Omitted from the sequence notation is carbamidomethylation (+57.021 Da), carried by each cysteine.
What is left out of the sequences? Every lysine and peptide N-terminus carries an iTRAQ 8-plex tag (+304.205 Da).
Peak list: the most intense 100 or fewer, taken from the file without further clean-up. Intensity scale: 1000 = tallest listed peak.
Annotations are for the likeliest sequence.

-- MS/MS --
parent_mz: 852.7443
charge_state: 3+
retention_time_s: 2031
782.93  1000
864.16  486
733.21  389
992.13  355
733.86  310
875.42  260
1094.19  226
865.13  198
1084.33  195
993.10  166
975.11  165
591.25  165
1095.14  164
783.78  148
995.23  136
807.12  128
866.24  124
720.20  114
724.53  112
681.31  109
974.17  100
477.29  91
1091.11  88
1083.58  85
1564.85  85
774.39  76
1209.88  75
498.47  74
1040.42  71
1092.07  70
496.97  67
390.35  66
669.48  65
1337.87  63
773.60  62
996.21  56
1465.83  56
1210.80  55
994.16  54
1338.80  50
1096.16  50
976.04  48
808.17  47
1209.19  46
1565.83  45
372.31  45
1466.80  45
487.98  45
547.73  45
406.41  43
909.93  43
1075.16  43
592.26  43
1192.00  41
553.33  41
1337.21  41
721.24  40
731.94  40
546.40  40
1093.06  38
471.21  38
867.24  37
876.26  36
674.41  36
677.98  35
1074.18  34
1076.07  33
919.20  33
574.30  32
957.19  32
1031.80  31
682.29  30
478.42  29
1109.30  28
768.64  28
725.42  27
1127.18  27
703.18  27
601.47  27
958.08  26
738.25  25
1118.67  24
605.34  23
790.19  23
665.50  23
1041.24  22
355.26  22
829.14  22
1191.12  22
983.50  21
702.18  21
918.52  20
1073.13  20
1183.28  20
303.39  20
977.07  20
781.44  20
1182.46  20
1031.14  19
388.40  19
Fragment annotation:
  477.29 y4
  591.25 y5 +N
  720.20 y6 +E
  807.12 y7 +S
  864.16 y8 +G
  992.13 y9 +Q
  1091.11 y10 +V
  681.31 b3 +TFQ
  738.25 b4 +G
  995.23 b6 +QE
  1094.19 b7 +V
  733.21 b10^2 +DQQ
  782.93 b11^2 +V
  875.42 b13^2 +QG
  1040.42 b16^2 +SEN
  1084.33 b17^2 +S
  702.18 y6-H2O
  974.17 y9-H2O or b15-H2O^2
  975.11 y9-NH3 or b15-NH3^2
  478.42 y4 iso1
  592.26 y5 iso1
  682.29 b3 iso1
  808.17 y7 iso1
  865.13 y8 iso1
  993.10 y9 iso1
  996.21 b6 iso1
  1092.07 y10 iso1
  1095.14 b7 iso1
Match: TFQGQEVDQQVQGSENSSQR 99%
Mass error: -1.7 ppm
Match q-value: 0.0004
Measured neutral mass: 2555.211 Da
Order taken from the database: T1-Q3, Q5-E6, D8-Q10, S18-R20

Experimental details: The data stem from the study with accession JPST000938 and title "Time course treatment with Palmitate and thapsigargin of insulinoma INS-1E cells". Species sampled: Rattus rattus. Rat INS-1E insulinoma cells were treated with palmitate or thapsigargin over a time course (0, 4, 16, 24 h) in biological duplicate, each set labelled with iTRAQ 8-plex. The study maps the beta-cell proteome response to lipotoxicity and ER stress. Sample details: material: INS-1E insulinoma cells; strain: INS-1E. Protein cleavage by trypsin. Spectra from LTQ Orbitrap Velos, fragmentation method CID. Expect fragment mass errors of up to 0.5 m/z.